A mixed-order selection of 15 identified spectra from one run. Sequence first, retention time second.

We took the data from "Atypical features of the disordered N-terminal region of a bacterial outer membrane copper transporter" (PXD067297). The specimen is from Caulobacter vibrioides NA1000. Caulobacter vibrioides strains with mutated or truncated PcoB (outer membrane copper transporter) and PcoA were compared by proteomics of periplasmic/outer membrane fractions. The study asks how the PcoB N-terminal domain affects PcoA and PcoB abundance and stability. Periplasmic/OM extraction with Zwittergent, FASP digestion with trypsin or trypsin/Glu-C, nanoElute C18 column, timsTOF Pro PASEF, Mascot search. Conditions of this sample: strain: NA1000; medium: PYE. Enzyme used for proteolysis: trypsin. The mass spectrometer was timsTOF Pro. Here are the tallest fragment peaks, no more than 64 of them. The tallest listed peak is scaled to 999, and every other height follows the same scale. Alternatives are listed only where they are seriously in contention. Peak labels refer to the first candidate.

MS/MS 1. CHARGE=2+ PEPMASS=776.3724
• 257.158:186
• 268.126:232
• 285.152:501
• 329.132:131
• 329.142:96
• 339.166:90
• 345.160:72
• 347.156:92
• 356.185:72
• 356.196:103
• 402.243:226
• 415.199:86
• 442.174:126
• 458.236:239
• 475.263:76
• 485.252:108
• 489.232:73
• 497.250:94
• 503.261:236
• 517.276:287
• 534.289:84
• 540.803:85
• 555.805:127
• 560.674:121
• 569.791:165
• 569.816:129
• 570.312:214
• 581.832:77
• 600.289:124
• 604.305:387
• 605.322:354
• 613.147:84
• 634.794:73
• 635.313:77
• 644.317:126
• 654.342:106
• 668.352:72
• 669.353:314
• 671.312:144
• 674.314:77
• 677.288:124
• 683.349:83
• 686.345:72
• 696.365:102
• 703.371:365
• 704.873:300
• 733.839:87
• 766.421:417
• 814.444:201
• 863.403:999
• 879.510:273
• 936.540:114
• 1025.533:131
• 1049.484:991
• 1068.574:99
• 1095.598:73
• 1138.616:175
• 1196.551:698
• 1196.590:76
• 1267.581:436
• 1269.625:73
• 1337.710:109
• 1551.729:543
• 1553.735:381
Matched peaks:
402.243	y3+
517.276	y4+
604.305	y5+
703.371	y6+
863.403	y7+
1049.484	y8+
1196.551	y9+
1267.581	y10+
285.152	b3+
356.196	b4+
503.261	b5+
686.345	y6-NH3+
268.126	b3-NH3+
339.166	b4-NH3+
485.252	b5-H2O+
257.158	a3+
475.263	a5+
1551.729	parent+
Interpretation: NGLAFWC[Carbamidomethyl]VSDNLR
Estimated probability: 0.99
RT (min): 49.5

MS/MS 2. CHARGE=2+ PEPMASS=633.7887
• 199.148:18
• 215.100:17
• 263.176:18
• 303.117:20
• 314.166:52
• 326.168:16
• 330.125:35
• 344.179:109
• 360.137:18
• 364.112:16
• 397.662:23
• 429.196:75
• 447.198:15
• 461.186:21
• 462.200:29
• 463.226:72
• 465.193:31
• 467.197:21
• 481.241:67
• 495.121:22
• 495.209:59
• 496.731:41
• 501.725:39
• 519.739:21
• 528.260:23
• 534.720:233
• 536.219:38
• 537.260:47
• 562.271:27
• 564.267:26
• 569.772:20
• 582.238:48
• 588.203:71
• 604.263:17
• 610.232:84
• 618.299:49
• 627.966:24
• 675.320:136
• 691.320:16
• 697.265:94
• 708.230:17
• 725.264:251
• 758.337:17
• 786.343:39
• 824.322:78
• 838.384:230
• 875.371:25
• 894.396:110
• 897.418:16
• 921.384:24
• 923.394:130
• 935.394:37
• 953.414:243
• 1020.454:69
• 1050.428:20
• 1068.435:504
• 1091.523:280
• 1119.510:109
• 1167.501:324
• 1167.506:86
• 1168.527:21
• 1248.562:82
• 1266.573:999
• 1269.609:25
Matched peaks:
344.179	y3+
481.241	y4+
618.299	y5+
675.320	y6+
838.384	y7+
953.414	y8+
1068.435	y9+
534.720	y9++
1167.506	y10+
199.148	b2+
314.166	b3+
429.196	b4+
786.343	b7+
923.394	b8+
462.200	b8++
1020.454	b9+
1119.510	b10+
326.168	y3-H2O+
463.226	y4-H2O+
935.394	y8-H2O+
1050.428	y9-H2O+
501.725	b9-H2O++
1091.523	a10+
1266.573	parent+
495.209	internal-YGHH
Interpretation: VVDDYGHHPVE
Estimated probability: 0.99
RT (min): 16.8

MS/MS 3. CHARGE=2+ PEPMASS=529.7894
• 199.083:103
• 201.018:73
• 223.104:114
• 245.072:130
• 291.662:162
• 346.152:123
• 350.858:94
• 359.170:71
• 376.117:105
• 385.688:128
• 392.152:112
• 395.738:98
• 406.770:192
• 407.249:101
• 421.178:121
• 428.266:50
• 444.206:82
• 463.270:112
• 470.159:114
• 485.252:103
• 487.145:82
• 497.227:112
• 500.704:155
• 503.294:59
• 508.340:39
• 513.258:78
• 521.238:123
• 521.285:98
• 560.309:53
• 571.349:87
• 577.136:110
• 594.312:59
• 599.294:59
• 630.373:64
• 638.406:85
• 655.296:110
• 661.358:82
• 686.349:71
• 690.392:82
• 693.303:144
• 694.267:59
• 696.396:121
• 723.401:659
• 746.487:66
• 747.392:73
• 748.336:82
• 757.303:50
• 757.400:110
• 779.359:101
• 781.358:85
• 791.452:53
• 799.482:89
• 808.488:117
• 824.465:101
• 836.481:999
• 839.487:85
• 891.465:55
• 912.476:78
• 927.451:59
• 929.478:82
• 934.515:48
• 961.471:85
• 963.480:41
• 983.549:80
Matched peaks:
223.104	y2+
799.482	y7+
513.258	b4+
723.401	b6+
836.481	b7+
983.549	b8+
808.488	a7+
521.285	parent-NH3++
Interpretation: C[Carbamidomethyl]VRPPILFG
Estimated probability: 0.95
RT (min): 43.6

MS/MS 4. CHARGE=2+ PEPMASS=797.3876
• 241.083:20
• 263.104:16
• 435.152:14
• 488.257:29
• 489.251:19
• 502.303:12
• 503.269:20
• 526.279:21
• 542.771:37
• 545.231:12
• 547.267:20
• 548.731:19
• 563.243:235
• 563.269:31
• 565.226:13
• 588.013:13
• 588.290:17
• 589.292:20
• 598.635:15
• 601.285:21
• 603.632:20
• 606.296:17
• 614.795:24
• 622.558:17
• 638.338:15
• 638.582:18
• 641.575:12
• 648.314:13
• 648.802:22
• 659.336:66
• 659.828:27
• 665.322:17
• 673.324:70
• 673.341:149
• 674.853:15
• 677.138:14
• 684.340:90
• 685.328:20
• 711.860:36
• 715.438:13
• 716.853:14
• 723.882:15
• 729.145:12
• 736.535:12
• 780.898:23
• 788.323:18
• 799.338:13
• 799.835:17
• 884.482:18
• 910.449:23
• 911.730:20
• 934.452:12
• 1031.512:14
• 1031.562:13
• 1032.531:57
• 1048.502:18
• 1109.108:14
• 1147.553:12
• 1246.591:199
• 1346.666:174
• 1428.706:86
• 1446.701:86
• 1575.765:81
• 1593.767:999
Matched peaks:
547.267	y5+
684.340	y6+
1031.512	y9+
563.243	b5+
910.449	b8+
588.290	b10++
1246.591	b11+
673.341	b12++
1446.701	b13+
545.231	b5-H2O+
614.795	b11-H2O++
1428.706	b13-H2O+
1593.767	parent+
Interpretation: GDKFDPHLHQAVTE
Estimated probability: 0.99
RT (min): 21.6

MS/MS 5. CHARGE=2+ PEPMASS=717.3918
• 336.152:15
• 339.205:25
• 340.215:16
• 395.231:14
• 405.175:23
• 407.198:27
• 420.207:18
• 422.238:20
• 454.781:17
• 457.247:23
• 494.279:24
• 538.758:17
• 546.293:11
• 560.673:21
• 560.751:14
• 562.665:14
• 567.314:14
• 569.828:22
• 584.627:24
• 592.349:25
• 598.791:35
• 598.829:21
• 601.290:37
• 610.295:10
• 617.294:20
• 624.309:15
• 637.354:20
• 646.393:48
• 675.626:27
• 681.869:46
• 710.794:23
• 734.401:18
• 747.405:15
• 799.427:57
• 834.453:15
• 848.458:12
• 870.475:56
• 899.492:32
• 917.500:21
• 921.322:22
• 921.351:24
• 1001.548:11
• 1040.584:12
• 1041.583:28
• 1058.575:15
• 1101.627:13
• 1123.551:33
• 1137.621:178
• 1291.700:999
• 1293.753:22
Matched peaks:
601.290	y5+
799.427	y7+
870.475	y8+
1040.584	y10+
1137.621	y11+
1291.700	y13+
681.869	y14++
734.401	b9+
637.354	y13-H2O++
546.293	b7-H2O+
422.238	internal-PGPGL
Interpretation: AAPGPGLAVVYFGSK
Estimated probability: 0.99
RT (min): 43.8

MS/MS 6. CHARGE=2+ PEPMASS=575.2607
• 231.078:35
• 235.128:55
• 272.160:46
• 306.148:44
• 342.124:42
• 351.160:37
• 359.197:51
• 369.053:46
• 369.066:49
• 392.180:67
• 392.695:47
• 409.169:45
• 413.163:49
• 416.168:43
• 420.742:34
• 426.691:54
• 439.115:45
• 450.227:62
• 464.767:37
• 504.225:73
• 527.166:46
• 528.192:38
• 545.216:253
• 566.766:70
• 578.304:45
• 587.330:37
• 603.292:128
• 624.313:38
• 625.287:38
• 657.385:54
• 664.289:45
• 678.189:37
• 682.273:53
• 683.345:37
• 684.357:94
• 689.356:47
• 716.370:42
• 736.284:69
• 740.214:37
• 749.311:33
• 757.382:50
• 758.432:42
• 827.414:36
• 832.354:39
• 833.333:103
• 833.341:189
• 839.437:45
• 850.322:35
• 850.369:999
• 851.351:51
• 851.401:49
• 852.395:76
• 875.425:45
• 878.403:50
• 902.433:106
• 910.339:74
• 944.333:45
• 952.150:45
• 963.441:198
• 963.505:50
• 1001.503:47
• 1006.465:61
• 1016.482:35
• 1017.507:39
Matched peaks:
545.216	y5+
682.273	y6+
850.369	y8+
963.441	y9+
902.433	b9+
1016.482	b10+
528.192	y5-NH3+
736.284	y7-NH3+
832.354	y8-H2O+
833.341	y8-NH3+
450.227	b5-H2O+
684.357	b7-H2O+
272.160	a3+
Interpretation: GELPAHPAEND
Estimated probability: 0.99
RT (min): 17.9

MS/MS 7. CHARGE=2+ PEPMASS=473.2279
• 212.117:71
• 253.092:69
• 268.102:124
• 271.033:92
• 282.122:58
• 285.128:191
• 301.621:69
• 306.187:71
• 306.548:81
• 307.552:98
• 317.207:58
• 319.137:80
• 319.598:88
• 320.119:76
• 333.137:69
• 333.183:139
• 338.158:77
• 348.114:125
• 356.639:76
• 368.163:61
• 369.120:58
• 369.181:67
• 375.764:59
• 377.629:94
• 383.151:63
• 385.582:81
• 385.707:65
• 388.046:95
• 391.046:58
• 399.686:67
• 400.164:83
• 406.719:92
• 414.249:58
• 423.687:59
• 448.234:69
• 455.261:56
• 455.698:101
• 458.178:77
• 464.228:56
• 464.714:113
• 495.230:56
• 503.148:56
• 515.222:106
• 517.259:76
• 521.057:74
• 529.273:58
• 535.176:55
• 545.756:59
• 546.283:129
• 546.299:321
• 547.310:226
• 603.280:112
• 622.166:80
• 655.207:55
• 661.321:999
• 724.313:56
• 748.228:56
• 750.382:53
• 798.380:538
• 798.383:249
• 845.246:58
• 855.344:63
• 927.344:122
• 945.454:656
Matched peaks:
333.183	y3+
546.299	y5+
661.321	y6+
798.383	y7+
400.164	b3+
529.273	y5-NH3+
464.228	parent-H2O++
464.714	parent-NH3++
945.454	parent+
Interpretation: FHDVNGTR
Estimated probability: 0.98
RT (min): 13.3

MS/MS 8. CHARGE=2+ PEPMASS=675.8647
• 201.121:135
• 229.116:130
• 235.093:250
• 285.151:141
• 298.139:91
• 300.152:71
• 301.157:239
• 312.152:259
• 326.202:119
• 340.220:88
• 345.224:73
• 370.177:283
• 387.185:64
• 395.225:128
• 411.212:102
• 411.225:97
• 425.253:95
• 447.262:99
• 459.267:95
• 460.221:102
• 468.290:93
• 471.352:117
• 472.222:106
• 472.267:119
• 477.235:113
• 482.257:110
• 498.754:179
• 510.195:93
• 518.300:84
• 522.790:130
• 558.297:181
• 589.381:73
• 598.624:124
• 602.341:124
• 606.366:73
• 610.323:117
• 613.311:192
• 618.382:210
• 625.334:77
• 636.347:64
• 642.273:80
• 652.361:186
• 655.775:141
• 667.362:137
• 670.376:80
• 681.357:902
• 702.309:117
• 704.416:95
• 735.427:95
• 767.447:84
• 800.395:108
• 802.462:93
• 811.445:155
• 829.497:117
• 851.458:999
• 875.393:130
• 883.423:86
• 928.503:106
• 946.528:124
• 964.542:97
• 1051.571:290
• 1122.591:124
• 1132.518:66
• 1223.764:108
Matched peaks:
235.093	y2+
681.357	y6+
851.458	y8+
964.542	y9+
1051.571	y10+
229.116	b2+
300.152	b3+
387.185	b4+
670.376	b7+
602.341	b12++
946.528	y9-H2O+
482.257	b5-H2O+
652.361	b7-H2O+
201.121	a2+
667.362	parent-NH3++
Interpretation: DLASLGLPIHVSE
Estimated probability: 0.99
RT (min): 51.1

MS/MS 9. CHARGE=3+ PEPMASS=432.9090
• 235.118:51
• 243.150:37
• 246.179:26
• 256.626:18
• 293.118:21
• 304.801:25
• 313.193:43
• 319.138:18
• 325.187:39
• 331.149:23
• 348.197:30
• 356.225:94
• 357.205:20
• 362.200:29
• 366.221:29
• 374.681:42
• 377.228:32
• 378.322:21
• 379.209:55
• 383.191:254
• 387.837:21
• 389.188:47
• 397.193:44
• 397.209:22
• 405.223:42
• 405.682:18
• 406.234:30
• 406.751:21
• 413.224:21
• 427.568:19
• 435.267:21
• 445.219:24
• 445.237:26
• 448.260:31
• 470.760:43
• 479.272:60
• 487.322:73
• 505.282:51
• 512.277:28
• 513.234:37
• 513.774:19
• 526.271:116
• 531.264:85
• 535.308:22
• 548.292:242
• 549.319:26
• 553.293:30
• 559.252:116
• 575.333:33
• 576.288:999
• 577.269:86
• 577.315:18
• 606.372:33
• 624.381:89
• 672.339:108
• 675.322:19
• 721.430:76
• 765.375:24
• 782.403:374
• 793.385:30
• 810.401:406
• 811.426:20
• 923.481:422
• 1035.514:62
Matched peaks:
246.179	y2+
487.322	y4+
624.381	y5+
721.430	y6+
405.223	b3+
576.288	b5+
810.401	b7+
923.481	b8+
526.271	b9++
445.219	b4-NH3+
397.193	b7-NH3++
377.228	a3+
548.292	a5+
782.403	a7+
235.118	internal-PH
319.138	internal-FGN
379.209	internal-HIQ
Interpretation: RTFGNPHIQVK
Estimated probability: 0.99
RT (min): 20.0

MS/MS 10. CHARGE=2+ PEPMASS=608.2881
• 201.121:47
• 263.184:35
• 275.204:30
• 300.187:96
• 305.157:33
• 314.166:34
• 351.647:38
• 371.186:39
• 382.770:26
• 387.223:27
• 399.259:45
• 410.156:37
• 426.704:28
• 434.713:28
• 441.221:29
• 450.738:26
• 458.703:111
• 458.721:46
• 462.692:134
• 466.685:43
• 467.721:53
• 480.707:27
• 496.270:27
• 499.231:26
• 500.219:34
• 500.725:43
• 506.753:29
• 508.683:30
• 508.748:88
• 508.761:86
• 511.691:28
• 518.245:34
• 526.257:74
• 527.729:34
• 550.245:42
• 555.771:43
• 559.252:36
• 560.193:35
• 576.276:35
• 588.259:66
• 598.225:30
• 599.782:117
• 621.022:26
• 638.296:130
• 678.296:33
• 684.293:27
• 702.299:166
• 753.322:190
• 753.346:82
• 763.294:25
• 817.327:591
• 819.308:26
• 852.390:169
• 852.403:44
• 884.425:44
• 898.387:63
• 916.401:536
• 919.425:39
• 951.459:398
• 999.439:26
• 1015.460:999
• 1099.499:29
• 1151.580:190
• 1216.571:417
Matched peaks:
441.221	y3+
588.259	y4+
702.299	y5+
351.647	y5++
817.327	y6+
916.401	y7+
458.703	y7++
1015.460	y8+
201.121	b2+
300.187	b3+
399.259	b4+
638.296	y5-CH4SO+
684.293	y5-H2O+
753.322	y6-CH4SO+
852.390	y7-CH4SO+
898.387	y7-H2O+
426.704	y7-CH4SO++
951.459	y8-CH4SO+
499.231	y8-H2O++
496.270	b5-H2O+
599.782	parent-NH3++
Interpretation: TVVVDNM[Oxidation]HER
Estimated probability: 0.99
RT (min): 14.6

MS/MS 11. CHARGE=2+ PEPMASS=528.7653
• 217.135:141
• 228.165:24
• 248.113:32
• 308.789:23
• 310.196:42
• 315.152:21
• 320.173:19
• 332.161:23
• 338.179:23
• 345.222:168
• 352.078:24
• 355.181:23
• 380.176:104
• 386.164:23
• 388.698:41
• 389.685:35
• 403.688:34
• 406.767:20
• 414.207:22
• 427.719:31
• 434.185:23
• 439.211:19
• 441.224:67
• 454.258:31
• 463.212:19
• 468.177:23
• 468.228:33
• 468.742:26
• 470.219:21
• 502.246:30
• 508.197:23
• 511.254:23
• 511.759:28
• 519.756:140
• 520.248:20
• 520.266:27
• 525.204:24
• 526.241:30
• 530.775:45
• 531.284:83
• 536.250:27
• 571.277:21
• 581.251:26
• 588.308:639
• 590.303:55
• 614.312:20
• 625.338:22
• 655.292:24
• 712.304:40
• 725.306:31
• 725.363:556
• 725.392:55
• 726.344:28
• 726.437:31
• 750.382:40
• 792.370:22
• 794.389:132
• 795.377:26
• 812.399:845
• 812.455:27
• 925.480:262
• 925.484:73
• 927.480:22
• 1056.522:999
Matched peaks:
345.222	y3+
531.284	y5+
588.308	y6+
725.363	y7+
812.399	y8+
925.484	y9+
332.161	b3+
526.241	b5+
712.304	b7+
571.277	y6-NH3+
794.389	y8-H2O+
795.377	y8-NH3+
217.135	a2+
519.756	parent-H2O++
520.248	parent-NH3++
1056.522	parent+
338.179	internal-LSH
Interpretation: MLSHGADGLR
Estimated probability: 0.99
RT (min): 18.0

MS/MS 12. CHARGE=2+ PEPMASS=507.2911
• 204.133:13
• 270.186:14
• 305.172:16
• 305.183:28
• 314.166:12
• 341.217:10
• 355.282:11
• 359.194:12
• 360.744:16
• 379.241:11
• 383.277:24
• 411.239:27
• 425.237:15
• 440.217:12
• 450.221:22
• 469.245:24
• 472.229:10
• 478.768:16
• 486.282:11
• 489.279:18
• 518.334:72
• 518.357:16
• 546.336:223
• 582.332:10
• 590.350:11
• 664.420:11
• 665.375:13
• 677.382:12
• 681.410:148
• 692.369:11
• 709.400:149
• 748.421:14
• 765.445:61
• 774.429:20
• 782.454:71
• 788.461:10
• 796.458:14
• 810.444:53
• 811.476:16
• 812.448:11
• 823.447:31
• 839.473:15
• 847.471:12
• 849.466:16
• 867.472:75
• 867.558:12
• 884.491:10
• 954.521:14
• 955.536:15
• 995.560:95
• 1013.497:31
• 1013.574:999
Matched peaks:
204.133	y2+
305.183	y3+
383.277	b3+
546.336	b4+
709.400	b5+
810.444	b6+
867.472	b7+
839.473	y7-H2O+
692.369	b5-NH3+
849.466	b7-H2O+
425.237	b7-H2O++
355.282	a3+
782.454	a6+
1013.574	parent+
440.217	internal-LYY
Interpretation: RILYYTGK
Estimated probability: 0.95
RT (min): 21.7

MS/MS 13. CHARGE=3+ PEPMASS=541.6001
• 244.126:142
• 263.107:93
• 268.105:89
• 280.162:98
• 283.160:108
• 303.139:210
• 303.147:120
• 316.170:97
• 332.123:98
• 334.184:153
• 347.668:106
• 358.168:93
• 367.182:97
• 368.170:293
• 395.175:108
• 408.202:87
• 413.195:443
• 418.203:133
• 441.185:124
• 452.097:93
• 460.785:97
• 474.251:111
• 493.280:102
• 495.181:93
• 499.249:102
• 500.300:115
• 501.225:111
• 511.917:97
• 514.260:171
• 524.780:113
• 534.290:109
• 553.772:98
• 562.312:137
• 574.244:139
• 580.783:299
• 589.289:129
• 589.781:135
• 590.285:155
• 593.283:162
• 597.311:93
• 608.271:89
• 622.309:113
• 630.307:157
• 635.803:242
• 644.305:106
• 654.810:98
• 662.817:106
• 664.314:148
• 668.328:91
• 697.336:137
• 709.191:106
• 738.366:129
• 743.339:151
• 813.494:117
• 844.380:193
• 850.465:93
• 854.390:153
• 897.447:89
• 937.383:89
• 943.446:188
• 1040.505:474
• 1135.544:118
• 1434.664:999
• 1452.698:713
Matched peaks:
303.147	y2+
743.339	y6+
844.380	y7+
943.446	y8+
1040.505	y9+
589.289	y10++
662.817	y11++
1452.698	y12+
1434.664	y12-H2O+
553.772	b10-H2O++
413.195	internal-QFH
Interpretation: AVQFHPVTDEPVHF
Estimated probability: 0.99
RT (min): 36.8

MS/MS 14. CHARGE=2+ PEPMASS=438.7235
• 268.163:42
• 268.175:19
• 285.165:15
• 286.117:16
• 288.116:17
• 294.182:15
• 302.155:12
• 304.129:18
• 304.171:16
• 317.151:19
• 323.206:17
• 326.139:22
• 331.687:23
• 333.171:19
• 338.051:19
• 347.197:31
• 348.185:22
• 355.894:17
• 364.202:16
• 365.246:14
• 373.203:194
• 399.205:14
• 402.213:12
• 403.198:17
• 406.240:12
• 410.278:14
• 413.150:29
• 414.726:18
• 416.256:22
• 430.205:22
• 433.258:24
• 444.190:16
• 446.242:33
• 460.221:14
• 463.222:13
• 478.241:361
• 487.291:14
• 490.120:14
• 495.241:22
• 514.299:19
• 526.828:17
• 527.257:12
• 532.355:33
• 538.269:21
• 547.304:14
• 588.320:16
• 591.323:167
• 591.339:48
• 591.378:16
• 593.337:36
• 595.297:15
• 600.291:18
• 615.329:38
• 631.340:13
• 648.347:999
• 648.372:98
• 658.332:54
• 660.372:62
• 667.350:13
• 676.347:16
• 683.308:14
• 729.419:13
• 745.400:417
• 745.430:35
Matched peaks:
347.197	y3+
478.241	y4+
591.323	y5+
648.347	y6+
745.400	y7+
373.203	y7++
286.117	b3+
399.205	b4+
364.202	y7-H2O++
430.205	parent-NH3++
268.163	internal-PGL
304.129	internal-MAT
Interpretation: MPGLMATR
Estimated probability: 0.98
RT (min): 26.7

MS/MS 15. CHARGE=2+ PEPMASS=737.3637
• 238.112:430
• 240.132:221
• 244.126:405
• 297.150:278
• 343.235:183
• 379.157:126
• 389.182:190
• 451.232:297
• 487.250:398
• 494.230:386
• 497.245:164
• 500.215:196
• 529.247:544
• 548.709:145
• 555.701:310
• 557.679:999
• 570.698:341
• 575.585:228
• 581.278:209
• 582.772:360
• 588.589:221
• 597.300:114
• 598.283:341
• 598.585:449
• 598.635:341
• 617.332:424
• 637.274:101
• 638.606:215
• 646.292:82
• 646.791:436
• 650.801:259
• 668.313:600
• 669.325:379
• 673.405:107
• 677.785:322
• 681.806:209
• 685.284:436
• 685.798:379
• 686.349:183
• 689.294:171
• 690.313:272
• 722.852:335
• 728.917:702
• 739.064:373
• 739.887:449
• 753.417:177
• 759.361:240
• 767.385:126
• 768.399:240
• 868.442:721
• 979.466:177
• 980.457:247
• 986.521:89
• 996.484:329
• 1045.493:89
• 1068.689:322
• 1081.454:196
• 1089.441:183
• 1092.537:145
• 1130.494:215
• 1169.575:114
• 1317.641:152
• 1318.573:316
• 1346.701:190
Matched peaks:
597.300	y5+
668.313	y6+
767.385	y7+
868.442	y8+
996.484	y9+
1317.641	y12+
244.126	b3+
979.466	y9-NH3+
650.801	y12-NH3++
389.182	b4-H2O+
690.313	b7-NH3+
Interpretation: GVSYAQTVATAYDK
Estimated probability: 0.99
RT (min): 26.8